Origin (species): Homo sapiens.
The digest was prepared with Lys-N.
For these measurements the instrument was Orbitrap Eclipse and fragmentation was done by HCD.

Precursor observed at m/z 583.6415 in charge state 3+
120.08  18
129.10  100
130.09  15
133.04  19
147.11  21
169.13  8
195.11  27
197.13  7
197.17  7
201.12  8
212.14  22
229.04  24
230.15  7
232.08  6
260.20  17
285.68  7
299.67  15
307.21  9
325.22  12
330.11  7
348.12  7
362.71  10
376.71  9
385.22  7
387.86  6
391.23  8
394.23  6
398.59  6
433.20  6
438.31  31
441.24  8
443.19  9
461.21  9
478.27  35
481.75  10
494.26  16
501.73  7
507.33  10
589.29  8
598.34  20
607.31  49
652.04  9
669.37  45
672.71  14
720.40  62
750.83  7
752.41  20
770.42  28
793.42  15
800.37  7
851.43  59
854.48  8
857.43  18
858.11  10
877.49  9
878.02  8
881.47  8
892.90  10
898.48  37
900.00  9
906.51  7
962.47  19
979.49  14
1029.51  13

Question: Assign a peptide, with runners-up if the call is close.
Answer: KPVIC(+57.02)ATQMLESMIK
Chance of being right: 99%
Next best: -

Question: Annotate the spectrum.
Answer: y1-18 = 129.10 | y6 = 720.40 | y7 = 851.43 | y5 = 607.31 | b6 = 669.37 | b8 = 898.48 | y4 = 478.27 | b4 = 438.31 | b7 = 770.42 | y1 = 147.11 | b7-18 = 752.41 | b5 = 598.34 | Imm-C(cam) = 133.04 | y8-17 = 962.47 | y2 = 260.20 | y1-17 = 130.09 | b5(2+) = 299.67 | y8 = 979.49 | b9 = 1029.51 | b3 = 325.22 | b3-18 = 307.21 | b7-18(2+) = 376.71 | MLES internal = 461.21 | PV-28 internal = 169.13 | y3 = 391.23 | y5-18 = 589.29 | b8-17(2+) = 441.24 | ESM internal = 348.12 | PV internal = 197.13 | ESM-18 internal = 330.11